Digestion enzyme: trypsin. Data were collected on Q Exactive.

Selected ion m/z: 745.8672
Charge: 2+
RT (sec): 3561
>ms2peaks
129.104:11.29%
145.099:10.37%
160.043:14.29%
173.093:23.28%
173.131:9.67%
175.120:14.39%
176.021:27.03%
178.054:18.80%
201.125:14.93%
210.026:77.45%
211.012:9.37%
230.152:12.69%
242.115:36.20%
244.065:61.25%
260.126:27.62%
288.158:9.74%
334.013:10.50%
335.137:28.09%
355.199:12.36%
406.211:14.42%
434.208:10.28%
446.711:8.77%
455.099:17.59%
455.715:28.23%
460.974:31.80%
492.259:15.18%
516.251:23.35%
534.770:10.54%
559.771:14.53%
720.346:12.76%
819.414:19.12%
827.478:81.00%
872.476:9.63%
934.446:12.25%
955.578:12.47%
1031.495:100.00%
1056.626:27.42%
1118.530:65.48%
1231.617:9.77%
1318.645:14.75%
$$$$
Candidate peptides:
  TASISPDVNNPGYR | 90%
  TASLSPDVNNPGYR | 10%
PTMs: none
Theoretical neutral mass: 1489.7161 Da
Mass error: +2.5 ppm
Explained intensity: 46%
Backbone bonds with an ion: 9 of 13
Residues the ladder does not order: T1-A2, P11-Y13
Peaks accounted for, taking the likeliest candidate:
a2: 145.099
b2: 173.093
SI-CO internal: 173.131
y1: 175.120
SI internal: 201.125
b3-H2O: 242.115
b3: 260.126
SIS internal: 288.158
b4-H2O: 355.199
y4: 492.259
y9^2+: 516.251
y10^2+: 559.771
y6: 720.346
y7: 819.414
y8: 934.446
y9: 1031.495
y10: 1118.530
y11: 1231.617
y12: 1318.645